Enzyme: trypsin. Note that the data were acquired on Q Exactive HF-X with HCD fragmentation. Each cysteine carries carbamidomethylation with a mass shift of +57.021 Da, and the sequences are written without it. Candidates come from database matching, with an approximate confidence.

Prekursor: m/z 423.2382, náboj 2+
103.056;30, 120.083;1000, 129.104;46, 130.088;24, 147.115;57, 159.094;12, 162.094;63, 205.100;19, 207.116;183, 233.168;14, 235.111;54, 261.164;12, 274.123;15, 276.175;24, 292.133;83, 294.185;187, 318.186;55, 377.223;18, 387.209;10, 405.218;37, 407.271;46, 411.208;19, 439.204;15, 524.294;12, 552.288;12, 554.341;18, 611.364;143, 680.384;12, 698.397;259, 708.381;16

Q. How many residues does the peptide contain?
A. 7 residues.

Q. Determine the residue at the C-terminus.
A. Lysine (K)

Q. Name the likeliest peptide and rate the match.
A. FSGFIFK, 99%

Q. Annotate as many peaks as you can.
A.
mz,ion
120.083,F immonium
129.104,y1-H2O
130.088,y1-NH3
147.115,y1
205.100,int(GF)
207.116,a2
233.168,int(FI-CO)
235.111,b2
261.164,int(FI)
274.123,b3-H2O
276.175,y2-H2O
292.133,b3
294.185,y2
318.186,int(GFI)
405.218,int(SGFI)
407.271,y3
411.208,a4
439.204,b4
524.294,a5
552.288,b5
554.341,y4
611.364,y5
680.384,y6-H2O
698.397,y6

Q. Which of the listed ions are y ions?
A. y1, y2, y3, y4, y5 and y6.

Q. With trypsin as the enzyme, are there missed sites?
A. No.

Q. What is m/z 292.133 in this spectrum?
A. Ion b3 is the peak at m/z 292.133: the first 3 residues (FSG), charge 1+.